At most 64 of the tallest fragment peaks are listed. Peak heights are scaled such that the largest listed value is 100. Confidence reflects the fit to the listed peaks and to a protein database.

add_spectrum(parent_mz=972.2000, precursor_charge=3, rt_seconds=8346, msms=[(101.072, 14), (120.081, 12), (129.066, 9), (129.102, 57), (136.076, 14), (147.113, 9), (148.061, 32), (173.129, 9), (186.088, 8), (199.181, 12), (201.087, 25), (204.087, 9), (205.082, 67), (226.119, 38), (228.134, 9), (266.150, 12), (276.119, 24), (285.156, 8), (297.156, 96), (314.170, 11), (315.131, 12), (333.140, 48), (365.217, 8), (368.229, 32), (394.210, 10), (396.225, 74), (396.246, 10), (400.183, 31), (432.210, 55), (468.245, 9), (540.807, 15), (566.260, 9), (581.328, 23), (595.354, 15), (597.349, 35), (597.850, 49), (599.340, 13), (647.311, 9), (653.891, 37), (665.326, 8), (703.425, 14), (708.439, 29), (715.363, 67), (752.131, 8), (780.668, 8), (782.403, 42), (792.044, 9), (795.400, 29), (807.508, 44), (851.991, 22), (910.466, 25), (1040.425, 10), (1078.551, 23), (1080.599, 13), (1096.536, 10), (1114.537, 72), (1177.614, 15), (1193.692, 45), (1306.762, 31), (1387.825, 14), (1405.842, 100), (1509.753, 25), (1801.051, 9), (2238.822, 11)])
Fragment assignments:
  1405.842 b14
  297.156 int PQA
  396.225 int VPQA
  1114.537 y12
  205.082 y2
  715.363 y8
  432.210 y5
  597.850 b12++ M+1
  333.140 y4
  1193.692 b12
  226.119 int PQ
  653.891 b13++
  597.349 b12++
  148.061 y1
  400.183 int PSSQ
  1509.753 y16
  201.087 b2
  276.119 y3
  581.328 b6-H2O
  540.807 b11++
  101.072 imm Q
  1387.825 b14-H2O
  703.425 b14++
  599.340 b6
  1080.599 b11
  315.131 y4-H2O
  314.170 b3
  1096.536 y12-H2O
  129.066 int AG
  1801.051 b18
  468.245 b5-H2O
  228.134 int VGA
  285.156 int VGAG
  186.088 int GAG
First choice: EALATLKPQAGLIVPQAVPSSQPSVVGAGE 0.90
Modified residues: none | Molecular formula: C129H216N34O42 | Calculated monoisotopic mass: 2913.5811 Da | Share of listed intensity explained: 67% | Source protein: Pre-mRNA-processing factor 19 (PRPF19, Q9UMS4) | Residues: 129-158 | Organism: Homo sapiens | Precursor neutral mass: 2913.578 Da | Residues whose order the peaks leave open: E1-A2, A4-L6, K7-G11, P15-V18, P19-Q22, P23-V25

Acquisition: The sample derives from Homo sapiens. Conditions of this sample: strain: K562; material: nuclear fraction; extract: total protein; method: nanoLC-MS/MS Q Exactive Plus, data-dependent. Fragmentation mode: HCD.